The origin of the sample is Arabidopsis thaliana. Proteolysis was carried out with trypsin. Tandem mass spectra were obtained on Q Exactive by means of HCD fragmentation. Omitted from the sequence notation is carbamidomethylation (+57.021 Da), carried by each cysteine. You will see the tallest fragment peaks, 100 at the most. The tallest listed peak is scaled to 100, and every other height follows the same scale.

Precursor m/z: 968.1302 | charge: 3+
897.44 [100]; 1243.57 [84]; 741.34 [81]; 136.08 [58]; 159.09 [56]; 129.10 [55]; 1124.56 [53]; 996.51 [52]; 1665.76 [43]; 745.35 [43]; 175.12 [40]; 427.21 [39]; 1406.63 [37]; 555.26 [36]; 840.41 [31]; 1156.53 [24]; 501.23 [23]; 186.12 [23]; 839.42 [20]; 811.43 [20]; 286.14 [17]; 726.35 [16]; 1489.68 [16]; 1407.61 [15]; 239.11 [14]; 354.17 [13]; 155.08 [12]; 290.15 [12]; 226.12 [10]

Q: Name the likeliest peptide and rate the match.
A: (ac)-SGKGEGPAIGIDLGTTYSCVGVWQHDR
ID confidence: very high, 99%

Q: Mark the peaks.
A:
ion	m/z
immonium Y	136.08
int GP	155.08
immonium W	159.09
y1	175.12
int GK	186.12
int GPA	226.12
int GID	286.14
y2	290.15
b4-H2O	354.17
y3	427.21
b5	501.23
y4	555.26
b8	726.35
y5	741.34
y12-H2O++	745.35
a9	811.43
b9	839.42
y6	840.41
y7	897.44
y8	996.51
b12	1124.56
y9	1156.53
y10	1243.57
y11	1406.63
y12-H2O	1489.68
y14	1665.76